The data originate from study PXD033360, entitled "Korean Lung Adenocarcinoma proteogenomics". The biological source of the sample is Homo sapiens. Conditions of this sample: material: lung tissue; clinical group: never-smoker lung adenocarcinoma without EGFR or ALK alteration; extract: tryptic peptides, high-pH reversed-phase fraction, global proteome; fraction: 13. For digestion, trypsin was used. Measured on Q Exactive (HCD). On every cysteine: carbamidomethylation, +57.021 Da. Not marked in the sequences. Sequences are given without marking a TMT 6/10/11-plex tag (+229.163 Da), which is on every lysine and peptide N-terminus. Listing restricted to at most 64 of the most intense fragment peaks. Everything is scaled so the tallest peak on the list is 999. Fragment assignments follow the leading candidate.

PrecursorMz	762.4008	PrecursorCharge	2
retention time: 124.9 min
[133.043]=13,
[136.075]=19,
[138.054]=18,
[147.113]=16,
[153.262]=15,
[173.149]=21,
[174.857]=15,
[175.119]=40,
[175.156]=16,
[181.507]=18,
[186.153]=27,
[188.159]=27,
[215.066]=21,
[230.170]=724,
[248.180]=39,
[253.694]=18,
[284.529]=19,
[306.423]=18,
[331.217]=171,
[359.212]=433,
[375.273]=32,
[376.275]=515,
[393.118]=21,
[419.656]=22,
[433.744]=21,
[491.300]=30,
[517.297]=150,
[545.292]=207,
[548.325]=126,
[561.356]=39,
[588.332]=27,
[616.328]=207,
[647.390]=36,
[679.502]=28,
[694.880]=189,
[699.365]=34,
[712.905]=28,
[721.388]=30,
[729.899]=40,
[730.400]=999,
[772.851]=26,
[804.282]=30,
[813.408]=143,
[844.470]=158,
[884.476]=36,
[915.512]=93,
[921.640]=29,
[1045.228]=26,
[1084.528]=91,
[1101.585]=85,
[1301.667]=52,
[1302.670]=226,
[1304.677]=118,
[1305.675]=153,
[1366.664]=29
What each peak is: 376.275 y1; 491.300 y2; 548.325 y3; 647.390 y4; 359.212 b1; 545.292 b2; 616.328 b3; 844.470 y6-CH4SO; 915.512 y7-CH4SO; 1101.585 y8-CH4SO; 699.365 b4-CH4SO; 813.408 b5-CH4SO; 1084.528 b8-CH4SO; 331.217 a1; 517.297 a2; 588.332 a3; 730.400 precursor-CH4SO 2+; 230.170 tag ion
Putative peptide: EWAM(ox)NVGDK - almost certain, 99%
Modifications: oxidation on M4; Calculated mass: 1522.7856 Da; Backbone bonds with an ion: 7 of 8; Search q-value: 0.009; Protein match: Catechol O-methyltransferase (COMT, P21964); Protein's organism: Homo sapiens; Order not fixed by the main ion series: M4-N5